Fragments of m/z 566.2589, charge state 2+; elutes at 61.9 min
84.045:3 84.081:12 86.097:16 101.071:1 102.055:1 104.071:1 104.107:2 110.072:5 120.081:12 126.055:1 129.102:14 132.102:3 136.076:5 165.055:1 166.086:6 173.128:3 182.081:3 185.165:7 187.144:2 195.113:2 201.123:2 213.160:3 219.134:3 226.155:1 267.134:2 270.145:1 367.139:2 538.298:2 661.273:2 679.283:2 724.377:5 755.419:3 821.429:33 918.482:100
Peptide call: HSYFGSFSSL [90%]
Modifications: none | Elemental formula: C53H70N12O16 | Intensity explained: 19% | Organism: Homo sapiens
Labelled peaks: 86.097 -> imm L/I, 110.072 -> imm H, 120.081 -> imm F, 132.102 -> y1, 136.076 -> imm Y, 201.123 -> y2-H2O, 219.134 -> y2, 661.273 -> b6-H2O, 679.283 -> b6

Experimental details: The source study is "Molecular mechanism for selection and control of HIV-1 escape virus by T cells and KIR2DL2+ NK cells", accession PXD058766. The study's record names Homo sapiens and Human immunodeficiency virus 1. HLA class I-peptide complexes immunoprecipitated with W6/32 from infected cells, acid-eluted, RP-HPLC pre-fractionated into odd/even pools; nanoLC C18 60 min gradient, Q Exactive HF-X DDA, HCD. Conditions of this sample: strain: CD4.221-C*12:02; material: B lymphoblastoid cells; treatment: HIV-1 NL4-3 PolV472A infection; genotype: virus Pol V472A mutant; time: 3 days post infection; extract: HLA class I peptides (W6/32 immunoprecipitation); fraction: even fraction pool. The peptides were analyzed without enzymatic digestion.